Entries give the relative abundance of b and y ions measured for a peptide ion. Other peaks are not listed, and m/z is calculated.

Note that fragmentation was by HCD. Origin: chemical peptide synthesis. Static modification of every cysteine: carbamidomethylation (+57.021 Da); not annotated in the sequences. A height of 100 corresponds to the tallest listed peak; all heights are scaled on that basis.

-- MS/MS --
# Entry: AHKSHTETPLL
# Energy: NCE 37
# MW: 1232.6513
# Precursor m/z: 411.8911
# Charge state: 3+
idx  mz  Abund [%]  Ion
1  132.102  95  y1
2  209.103  100  b2
3  245.186  2  y2
4  331.672  11  b6^2
5  337.198  4  b3
6  396.193  16  b7^2
7  446.717  41  b8^2
8  495.244  6  b9^2
9  561.289  8  b5
10  662.337  6  b6
11  791.379  6  b7
12  892.427  6  b8

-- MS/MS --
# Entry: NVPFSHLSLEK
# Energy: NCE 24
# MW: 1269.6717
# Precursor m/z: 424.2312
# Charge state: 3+
idx  mz  Abund [%]  Ion
1  147.113  10  y1
2  214.119  15  b2
3  276.155  2  y2
4  311.171  4  b3
5  363.711  2  y6^2
6  389.239  1  y3
7  398.211  1  b7^2
8  407.227  5  y7^2
9  476.271  5  y4
10  480.761  15  y8^2
11  529.287  100  y9^2
12  578.822  1  y10^2
13  589.356  5  y5
14  726.414  5  y6
15  813.446  21  y7
16  960.515  9  y8

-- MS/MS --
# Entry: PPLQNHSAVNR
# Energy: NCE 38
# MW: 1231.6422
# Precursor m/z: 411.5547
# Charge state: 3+
idx  mz  Abund [%]  Ion
1  175.119  100  y1
2  195.113  20  b2
3  342.183  16  y6^2
4  388.230  32  y3
5  436.255  17  b4
6  459.267  39  y4
7  519.776  29  y9^2
8  546.299  81  y5
9  568.302  28  y10^2
10  683.358  41  y6
11  797.401  39  y7
12  925.460  26  y8

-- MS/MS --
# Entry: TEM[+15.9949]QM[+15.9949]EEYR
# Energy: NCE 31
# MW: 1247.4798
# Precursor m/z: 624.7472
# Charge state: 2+
idx  mz  Abund [%]  Ion
1  175.119  25  y1
2  231.098  55  b2
3  338.182  45  y2
4  467.225  26  y3
5  509.702  100  y7^2
6  596.267  55  y4
7  743.303  47  y5
8  871.361  71  y6
9  1018.397  63  y7

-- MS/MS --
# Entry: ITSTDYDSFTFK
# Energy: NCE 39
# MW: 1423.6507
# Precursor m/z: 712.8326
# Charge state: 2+
idx  mz  Abund [%]  Ion
1  147.113  58  y1
2  215.139  60  b2
3  294.181  85  y2
4  395.229  100  y3
5  542.297  41  y4
6  629.329  83  y5
7  744.356  45  y6
8  907.420  42  y7
9  1022.447  30  y8
10  1123.494  14  y9
11  1210.526  21  y10
12  1311.574  8  y11

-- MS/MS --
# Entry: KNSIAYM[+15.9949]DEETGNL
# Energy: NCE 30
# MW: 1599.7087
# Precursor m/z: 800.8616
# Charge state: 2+
idx  mz  Abund [%]  Ion
1  132.102  18  y1
2  243.145  30  b2
3  246.145  69  y2
4  303.166  29  y3
5  330.177  20  b3
6  404.214  36  y4
7  443.261  84  b4
8  470.216  10  b8^2
9  514.298  100  b5
10  533.257  9  y5
11  534.737  13  b9^2
12  599.258  15  b10^2
13  649.782  29  b11^2
14  677.362  83  b6
15  735.314  7  b13^2
16  824.397  38  b7
17  924.362  8  y8
18  939.424  41  b8
19  1068.467  55  b9
20  1087.425  8  y9
21  1197.509  84  b10
22  1298.557  22  b11
23  1355.578  21  b12

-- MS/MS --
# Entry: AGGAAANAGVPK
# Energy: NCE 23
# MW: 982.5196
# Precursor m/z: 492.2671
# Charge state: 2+
idx  mz  Abund [%]  Ion
1  129.066  9  b2
2  147.113  4  y1
3  186.087  18  b3
4  244.166  100  y2
5  257.124  38  b4
6  328.162  32  b5
7  343.234  6  y3
8  364.208  5  y8^2
9  399.199  19  b6
10  399.727  5  y9^2
11  400.255  11  y4
12  428.238  17  y10^2
13  456.749  12  y11^2
14  471.293  17  y5
15  513.242  5  b7
16  584.279  4  b8
17  585.336  37  y6
18  641.300  4  b9
19  656.373  60  y7
20  727.410  65  y8
21  740.369  38  b10
22  798.447  8  y9
23  837.421  2  b11
24  855.468  11  y10
25  912.490  4  y11

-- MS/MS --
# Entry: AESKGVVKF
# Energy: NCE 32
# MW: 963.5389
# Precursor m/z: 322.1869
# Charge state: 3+
idx  mz  Abund [%]  Ion
1  166.086  86  y1
2  201.087  21  b2
3  294.181  100  y2
4  339.221  7  y6^2
5  382.737  3  y7^2
6  393.250  24  y3
7  492.318  3  y4
8  549.340  30  y5
9  677.434  5  y6

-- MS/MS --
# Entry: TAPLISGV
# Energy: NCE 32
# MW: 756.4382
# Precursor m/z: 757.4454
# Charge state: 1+
idx  mz  Abund [%]  Ion
1  118.086  1  y1
2  173.092  11  b2
3  175.108  5  y2
4  262.140  11  y3
5  270.145  50  b3
6  375.224  24  y4
7  383.229  68  b4
8  488.308  2  y5
9  496.313  23  b5
10  583.345  5  b6
11  585.361  100  y6
12  640.366  2  b7
13  656.398  3  y7

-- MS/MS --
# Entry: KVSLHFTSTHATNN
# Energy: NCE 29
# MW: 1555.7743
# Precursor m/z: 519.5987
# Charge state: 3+
idx  mz  Abund [%]  Ion
1  133.061  95  y1
2  228.171  8  b2
3  247.104  47  y2
4  283.176  56  b5^2
5  348.151  24  y3
6  356.711  27  b6^2
7  407.235  17  b7^2
8  419.188  10  y4
9  428.287  18  b4
10  496.725  6  y9^2
11  501.274  60  b9^2
12  565.255  18  y10^2
13  565.346  66  b5
14  569.804  41  b10^2
15  605.322  51  b11^2
16  655.846  45  b12^2
17  657.295  25  y6
18  665.313  50  y12^2
19  712.868  59  b13^2
20  714.847  100  y13^2
21  744.327  30  y7
22  845.375  43  y8
23  992.443  28  y9
24  1001.541  5  b9

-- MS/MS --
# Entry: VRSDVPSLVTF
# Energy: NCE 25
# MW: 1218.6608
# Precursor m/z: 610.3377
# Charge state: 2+
idx  mz  Abund [%]  Ion
1  166.086  24  y1
2  267.134  79  y2
3  327.682  1  b6^2
4  366.202  3  y3
5  371.198  1  b7^2
6  427.740  16  b8^2
7  458.236  4  b4
8  477.274  16  b9^2
9  527.798  36  b10^2
10  557.304  19  b5
11  663.371  8  y6
12  741.389  12  b7
13  854.473  60  b8
14  953.541  100  b9
15  1054.589  8  b10